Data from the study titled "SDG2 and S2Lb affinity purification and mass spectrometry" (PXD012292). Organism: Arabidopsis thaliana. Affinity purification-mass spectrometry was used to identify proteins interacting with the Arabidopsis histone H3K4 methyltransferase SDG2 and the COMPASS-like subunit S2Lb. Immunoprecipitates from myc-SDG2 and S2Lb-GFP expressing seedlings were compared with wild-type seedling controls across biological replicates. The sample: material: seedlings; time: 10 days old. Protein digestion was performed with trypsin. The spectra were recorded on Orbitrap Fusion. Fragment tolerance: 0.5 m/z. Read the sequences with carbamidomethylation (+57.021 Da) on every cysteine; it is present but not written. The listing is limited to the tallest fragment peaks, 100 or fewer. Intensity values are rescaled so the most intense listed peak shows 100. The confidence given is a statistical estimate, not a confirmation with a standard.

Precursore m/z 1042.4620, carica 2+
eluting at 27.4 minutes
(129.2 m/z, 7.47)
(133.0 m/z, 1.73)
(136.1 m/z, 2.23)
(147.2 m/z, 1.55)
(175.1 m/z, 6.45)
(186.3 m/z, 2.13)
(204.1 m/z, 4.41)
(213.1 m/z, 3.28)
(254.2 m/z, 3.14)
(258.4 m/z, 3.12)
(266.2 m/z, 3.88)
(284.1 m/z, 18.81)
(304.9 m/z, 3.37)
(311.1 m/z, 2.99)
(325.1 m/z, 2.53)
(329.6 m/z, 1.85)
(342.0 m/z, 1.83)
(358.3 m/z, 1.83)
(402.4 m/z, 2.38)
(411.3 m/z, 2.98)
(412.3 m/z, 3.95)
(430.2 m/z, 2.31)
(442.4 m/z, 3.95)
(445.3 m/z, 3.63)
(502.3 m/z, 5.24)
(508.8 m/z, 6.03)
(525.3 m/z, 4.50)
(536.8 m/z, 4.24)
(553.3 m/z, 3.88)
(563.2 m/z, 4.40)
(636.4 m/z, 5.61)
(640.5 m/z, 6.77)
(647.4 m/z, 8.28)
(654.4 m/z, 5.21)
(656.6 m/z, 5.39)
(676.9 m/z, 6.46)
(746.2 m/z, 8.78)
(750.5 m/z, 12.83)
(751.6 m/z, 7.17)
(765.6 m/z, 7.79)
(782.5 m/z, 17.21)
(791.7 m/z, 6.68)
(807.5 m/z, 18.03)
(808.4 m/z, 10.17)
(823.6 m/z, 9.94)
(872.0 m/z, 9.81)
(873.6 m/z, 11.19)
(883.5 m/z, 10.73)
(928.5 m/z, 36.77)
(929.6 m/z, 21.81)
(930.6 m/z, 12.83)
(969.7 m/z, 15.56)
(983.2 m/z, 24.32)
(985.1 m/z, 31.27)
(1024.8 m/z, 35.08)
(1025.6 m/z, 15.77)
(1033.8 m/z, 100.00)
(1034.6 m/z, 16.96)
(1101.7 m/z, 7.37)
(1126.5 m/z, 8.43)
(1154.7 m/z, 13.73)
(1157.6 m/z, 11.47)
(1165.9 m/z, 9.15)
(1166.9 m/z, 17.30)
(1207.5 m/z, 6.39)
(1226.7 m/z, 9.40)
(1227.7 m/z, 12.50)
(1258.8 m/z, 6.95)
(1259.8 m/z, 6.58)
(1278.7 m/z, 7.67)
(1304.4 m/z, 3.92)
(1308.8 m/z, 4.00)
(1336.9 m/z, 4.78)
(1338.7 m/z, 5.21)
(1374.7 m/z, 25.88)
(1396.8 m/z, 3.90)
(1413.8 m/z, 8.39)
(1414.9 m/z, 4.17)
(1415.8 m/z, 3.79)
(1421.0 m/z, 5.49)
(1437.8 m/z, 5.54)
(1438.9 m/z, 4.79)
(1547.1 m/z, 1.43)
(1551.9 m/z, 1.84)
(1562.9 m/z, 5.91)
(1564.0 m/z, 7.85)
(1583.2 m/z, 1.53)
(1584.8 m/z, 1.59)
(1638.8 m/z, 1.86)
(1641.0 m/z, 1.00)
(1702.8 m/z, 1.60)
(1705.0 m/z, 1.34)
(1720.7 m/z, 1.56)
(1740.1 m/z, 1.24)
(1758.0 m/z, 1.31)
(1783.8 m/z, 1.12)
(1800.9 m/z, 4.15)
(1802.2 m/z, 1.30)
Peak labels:
ion	m/z
y1	147.2
y5	647.4
y6	746.2
y7	883.5
y9	1126.5
y10	1227.7
y11	1413.8
b11	1338.7
b12	1437.8
b15	1800.9
y1-H2O	129.2
y2-H2O	266.2
y11-NH3	1396.8
b4-H2O	411.3
b4-NH3	412.3
b5-H2O	525.3
b6-NH3	654.4
y2 or b3-NH3	284.1
prec-H2O 2+	1033.8
y11 iso1	1414.9
b12 iso1	1438.9
Candidate: EGNQNQWTQDHVFTDHK
Certainty: 99%
PTMs: none; Theoretical neutral mass: 2082.9144 Da; Intensity explained: 28%; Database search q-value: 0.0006; Source protein: Protein transport protein SEC13 homolog B (SEC13B, O64740); Residues: 87-103